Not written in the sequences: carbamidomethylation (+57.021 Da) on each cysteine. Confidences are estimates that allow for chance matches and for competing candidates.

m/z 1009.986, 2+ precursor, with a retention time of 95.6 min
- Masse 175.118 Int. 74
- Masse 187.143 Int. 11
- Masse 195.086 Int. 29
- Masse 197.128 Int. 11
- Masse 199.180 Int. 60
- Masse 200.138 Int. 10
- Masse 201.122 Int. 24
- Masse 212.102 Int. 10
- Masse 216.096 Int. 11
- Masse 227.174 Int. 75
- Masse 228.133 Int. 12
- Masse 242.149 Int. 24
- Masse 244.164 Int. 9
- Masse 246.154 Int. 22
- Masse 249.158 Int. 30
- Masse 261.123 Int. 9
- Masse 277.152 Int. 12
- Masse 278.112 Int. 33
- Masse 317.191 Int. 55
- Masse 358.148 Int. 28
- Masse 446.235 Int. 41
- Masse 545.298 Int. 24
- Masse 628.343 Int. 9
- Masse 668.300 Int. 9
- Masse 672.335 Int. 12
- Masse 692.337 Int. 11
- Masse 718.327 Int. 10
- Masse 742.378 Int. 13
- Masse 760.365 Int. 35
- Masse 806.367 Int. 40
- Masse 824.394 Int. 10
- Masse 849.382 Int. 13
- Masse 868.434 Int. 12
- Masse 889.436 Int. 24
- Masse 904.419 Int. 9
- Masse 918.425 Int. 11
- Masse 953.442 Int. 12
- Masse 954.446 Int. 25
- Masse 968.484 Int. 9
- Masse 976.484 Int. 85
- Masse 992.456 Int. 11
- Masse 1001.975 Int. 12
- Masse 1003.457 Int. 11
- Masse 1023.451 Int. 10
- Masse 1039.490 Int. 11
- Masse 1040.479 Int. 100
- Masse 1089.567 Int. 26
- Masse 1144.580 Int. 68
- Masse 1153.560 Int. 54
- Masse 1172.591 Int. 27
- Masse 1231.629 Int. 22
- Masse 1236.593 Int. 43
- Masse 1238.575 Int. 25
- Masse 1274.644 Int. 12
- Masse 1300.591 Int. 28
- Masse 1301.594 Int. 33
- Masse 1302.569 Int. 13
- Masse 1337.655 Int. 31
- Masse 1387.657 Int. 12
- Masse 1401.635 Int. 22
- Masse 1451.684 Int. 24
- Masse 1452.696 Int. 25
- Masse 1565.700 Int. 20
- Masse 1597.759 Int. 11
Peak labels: 175.12: y1 | 246.15: y2 | 317.19: y3 | 446.24: y4 | 545.30: y5 | 692.34: y6 | 806.37: y7 | 953.44: y8 | 1040.48: y9 | 1153.56: y10 | 1300.59: y11 | 1401.64: y12 | 227.17: b2 | 742.38: y7-CH4SO | 976.48: y9-CH4SO | 1023.45: y9-NH3 | 1089.57: y10-CH4SO | 1236.59: y11-CH4SO | 1451.68: y13-CH4SO | 849.38: b7-NH3 | 199.18: a2 | 1301.59: y11+i | 1452.70: y13-CH4SO+i
Rank 1: ILYNNTM(+15.99)ISFNM(+15.99)VEAAR
Assignment confidence: 0.99
Chemical formula: C87H139N23O28S2
Monoisotopic mass: 2017.9601 Da
Order not fixed by the main ion series: Y3-N5

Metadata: Protein digestion was performed with trypsin. Instrument for these spectra: Q Exactive.